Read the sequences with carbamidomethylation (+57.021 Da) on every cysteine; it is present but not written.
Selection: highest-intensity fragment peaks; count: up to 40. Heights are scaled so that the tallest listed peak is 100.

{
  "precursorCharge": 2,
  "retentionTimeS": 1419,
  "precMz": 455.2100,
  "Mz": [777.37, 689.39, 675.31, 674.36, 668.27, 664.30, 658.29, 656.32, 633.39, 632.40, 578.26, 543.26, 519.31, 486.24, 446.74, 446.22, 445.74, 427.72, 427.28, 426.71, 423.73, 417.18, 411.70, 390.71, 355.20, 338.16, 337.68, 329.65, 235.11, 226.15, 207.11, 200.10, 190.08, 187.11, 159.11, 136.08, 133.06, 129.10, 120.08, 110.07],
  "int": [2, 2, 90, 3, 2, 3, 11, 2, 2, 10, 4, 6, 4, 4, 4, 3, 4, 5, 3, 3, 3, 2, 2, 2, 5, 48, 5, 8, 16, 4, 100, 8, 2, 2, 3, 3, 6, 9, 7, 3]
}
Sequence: SFPKEMGN
P(correct): 99%
Alternative assignments: none
Elemental formula: C39H60N10O13S
Calculated mass: 908.4062 Da
Precursor mass error: -0.8 ppm
Explained intensity: 77%
Measured neutral mass: 908.405 Da
Order not shown by the fragments: K4-M6
Assignments:
m/z 120.08: F immonium
m/z 133.06: y1
m/z 190.08: y2
m/z 207.11: a2
m/z 226.15: internal PK
m/z 235.11: b2
m/z 329.65: y6-NH3^2
m/z 338.16: y6^2
m/z 355.20: internal PKE
m/z 411.70: y7^2
m/z 486.24: internal PKEM
m/z 543.26: internal PKEMG
m/z 578.26: y5
m/z 658.29: y6-NH3
m/z 675.31: y6

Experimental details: Conditions of this sample: run type: standard. MS/MS fragmentation: HCD. Origin: chemical peptide synthesis.